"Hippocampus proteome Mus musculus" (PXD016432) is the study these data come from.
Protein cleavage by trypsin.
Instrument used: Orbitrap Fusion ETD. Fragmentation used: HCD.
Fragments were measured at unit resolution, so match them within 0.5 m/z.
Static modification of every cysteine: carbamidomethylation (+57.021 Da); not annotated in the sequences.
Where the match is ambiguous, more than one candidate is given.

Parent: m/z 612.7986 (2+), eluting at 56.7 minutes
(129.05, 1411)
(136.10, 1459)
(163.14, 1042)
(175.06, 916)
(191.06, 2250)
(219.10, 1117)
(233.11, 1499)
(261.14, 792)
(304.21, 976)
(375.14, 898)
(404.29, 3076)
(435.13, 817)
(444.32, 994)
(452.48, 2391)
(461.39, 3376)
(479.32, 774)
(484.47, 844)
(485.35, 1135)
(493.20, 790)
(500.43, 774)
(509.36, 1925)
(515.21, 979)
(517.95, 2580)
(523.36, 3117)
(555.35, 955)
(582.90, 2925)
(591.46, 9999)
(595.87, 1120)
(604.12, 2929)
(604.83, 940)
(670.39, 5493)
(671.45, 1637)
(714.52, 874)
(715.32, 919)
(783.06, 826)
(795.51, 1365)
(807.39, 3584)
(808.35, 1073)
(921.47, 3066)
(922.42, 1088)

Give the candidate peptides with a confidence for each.
(carb)-FLNHFANYR
ID confidence: 0.90

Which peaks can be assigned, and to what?
136.10 immonium Y | 163.14 a1 | 175.06 y1 | 191.06 b1 | 304.21 b2 | 404.29 y6++ | 444.32 b7++ | 461.39 y7++ | 517.95 y8++ | 523.36 y4 | 555.35 b4 | 604.12 parent-H2O++ | 670.39 y5 | 671.45 y5 isotope | 807.39 y6 | 808.35 y6 isotope | 921.47 y7 | 922.42 y7 isotope

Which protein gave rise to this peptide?
NADH dehydrogenase [ubiquinone] 1 alpha subcomplex subunit 9, mitochondrial (Ndufa9, Q9DC69), residues 213 to 221.